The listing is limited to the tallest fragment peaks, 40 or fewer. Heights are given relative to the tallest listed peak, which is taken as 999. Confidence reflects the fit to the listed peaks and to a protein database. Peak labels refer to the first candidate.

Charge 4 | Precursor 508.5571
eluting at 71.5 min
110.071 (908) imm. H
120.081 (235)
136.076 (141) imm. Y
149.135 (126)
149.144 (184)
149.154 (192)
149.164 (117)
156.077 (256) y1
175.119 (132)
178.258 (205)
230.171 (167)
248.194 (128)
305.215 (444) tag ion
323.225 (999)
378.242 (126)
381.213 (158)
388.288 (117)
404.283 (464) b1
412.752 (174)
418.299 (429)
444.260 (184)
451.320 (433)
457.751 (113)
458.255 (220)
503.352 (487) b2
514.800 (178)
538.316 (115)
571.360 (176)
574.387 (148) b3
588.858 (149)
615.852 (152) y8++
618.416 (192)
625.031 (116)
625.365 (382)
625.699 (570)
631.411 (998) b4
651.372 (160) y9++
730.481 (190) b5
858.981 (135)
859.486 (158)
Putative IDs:
1. (+304.21)-VVAGVATALGHK(+304.21)YH | high
Mods: a TMTpro tag on the N-terminus and a TMTpro tag on K12 | Chemical formula: C81[13C]14H153N21[15N]4O23 | Error: +3.5 ppm | Matched intensity: 40% | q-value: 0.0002 | Protein match: Beta-globin (Hbbt1, A8DUP7) | Residues: 134-147

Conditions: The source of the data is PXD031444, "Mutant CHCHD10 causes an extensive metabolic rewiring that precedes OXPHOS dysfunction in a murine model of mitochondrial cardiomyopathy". Sample organism: Mus musculus. Conditions of this sample: material: heart. The protease here was trypsin. Tandem mass spectra were obtained on Orbitrap Fusion Lumos by means of HCD fragmentation.